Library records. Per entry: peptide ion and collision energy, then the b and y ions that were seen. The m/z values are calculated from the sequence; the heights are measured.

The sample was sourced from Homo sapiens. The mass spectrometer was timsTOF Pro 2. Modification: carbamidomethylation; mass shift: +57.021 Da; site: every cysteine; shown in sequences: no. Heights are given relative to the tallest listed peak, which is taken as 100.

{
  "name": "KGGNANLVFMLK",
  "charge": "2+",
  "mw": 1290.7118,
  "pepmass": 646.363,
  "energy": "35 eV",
  "ions": [[260.197,97,"y(2)"],[391.237,16,"y(3)"],[542.268,41,"b(6)"],[637.374,67,"y(5)"],[655.352,20,"b(7)"],[750.458,74,"y(6)"],[754.421,71,"b(8)"],[901.489,95,"b(9)"],[1032.530,48,"b(10)"],[1049.581,44,"y(9)"],[1106.603,67,"y(10)"],[1145.614,100,"b(11)"],[1163.624,52,"y(11)"]]
}

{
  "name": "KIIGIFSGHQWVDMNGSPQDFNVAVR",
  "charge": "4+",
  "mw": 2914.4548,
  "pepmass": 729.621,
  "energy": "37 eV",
  "ions": [[345.224,32,"y(3)"],[355.270,39,"b(3)"],[444.293,36,"y(4)"],[474.749,31,"y(8)++"],[477.282,31,"b(9)++"],[523.275,64,"y(9)++"],[525.376,13,"b(5)"],[541.311,100,"b(10)++"],[558.336,47,"y(5)"],[595.302,75,"y(11)++"],[634.351,69,"b(11)++"],[683.885,31,"b(12)++"],[705.404,75,"y(6)"],[741.399,58,"b(13)++"],[806.919,75,"b(14)++"],[820.431,87,"y(7)"],[863.940,49,"b(15)++"],[948.490,58,"y(8)"],[1045.542,61,"y(9)"],[1132.575,13,"y(10)"]]
}

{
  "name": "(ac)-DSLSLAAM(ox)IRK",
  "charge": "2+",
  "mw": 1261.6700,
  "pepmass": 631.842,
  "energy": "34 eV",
  "ions": [[245.077,19,"b(2)"],[303.214,15,"y(2)"],[358.161,36,"b(3)"],[416.298,26,"y(3)"],[558.277,14,"b(5)"],[634.370,10,"y(5)"],[905.524,100,"y(8)"],[1018.608,17,"y(9)"]]
}

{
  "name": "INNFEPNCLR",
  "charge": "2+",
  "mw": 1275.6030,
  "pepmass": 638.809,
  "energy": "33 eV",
  "ions": [[228.134,16,"b(2)"],[342.177,50,"b(3)"],[448.234,6,"y(3)"],[489.246,34,"b(4)"],[562.277,5,"y(4)"],[618.288,30,"b(5)"],[659.329,100,"y(5)"],[788.372,32,"y(6)"],[935.440,24,"y(7)"],[1049.483,27,"y(8)"],[1163.526,5,"y(9)"]]
}

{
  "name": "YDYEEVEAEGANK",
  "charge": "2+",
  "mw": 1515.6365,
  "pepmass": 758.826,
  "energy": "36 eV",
  "ions": [[389.214,100,"y(4)"],[442.161,53,"b(3)"],[518.257,10,"y(5)"],[571.203,49,"b(4)"],[589.294,34,"y(6)"],[700.246,31,"b(5)"],[718.337,34,"y(7)"],[817.405,69,"y(8)"],[928.357,67,"b(7)"],[946.448,37,"y(9)"],[1075.490,66,"y(10)"],[1128.437,11,"b(9)"],[1238.554,52,"y(11)"]]
}